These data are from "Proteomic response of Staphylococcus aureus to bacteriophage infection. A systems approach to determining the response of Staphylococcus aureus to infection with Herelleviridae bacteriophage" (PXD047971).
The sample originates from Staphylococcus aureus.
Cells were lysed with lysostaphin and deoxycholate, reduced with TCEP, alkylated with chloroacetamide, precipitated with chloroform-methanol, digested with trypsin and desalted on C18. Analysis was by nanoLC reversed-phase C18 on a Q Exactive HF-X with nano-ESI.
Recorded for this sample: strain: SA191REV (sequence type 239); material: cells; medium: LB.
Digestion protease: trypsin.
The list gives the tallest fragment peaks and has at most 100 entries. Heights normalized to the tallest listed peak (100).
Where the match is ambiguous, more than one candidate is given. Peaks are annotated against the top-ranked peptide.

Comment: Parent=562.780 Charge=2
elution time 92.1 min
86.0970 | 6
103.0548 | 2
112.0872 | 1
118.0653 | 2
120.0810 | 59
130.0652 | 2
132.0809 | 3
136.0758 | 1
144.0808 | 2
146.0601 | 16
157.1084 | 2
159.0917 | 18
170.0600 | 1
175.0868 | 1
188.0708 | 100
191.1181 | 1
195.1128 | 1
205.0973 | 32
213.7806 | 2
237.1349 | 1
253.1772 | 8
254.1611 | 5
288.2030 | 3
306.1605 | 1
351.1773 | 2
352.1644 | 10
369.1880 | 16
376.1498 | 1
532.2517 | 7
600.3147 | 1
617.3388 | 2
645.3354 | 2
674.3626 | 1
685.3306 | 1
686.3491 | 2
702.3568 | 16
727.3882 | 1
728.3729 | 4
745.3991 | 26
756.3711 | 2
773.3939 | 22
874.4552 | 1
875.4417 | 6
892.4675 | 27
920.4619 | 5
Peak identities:
- 120.08: Imm-F
- 205.10: y1
- 892.47: a8
- 745.40: a7
- 773.39: b7
- 159.09: Imm-W
- 369.19: b3
- 702.36: b6
- 352.16: y2
- 532.25: b4
- 86.10: Imm-L/I
- 920.46: b8
- 254.16: b2
- 617.34: a5
- 645.34: b5
- 351.18: b3-18
- 756.37: y6
- 136.08: Imm-Y
- 376.15: int. PDY
- 685.33: b6-17
- 674.36: a6
- 237.13: b2-17
- 112.09: Imm-R-17
Best candidate: RPDYIGAFW, almost certain
Elemental formula: C55H73N13O13; Calculated mass: 1123.5451 Da; Explained intensity: 62%; Cleavages seen: 7 of 8; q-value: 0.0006; Taxon: Staphylococcus aureus; Residues the ladder does not order: R1-P2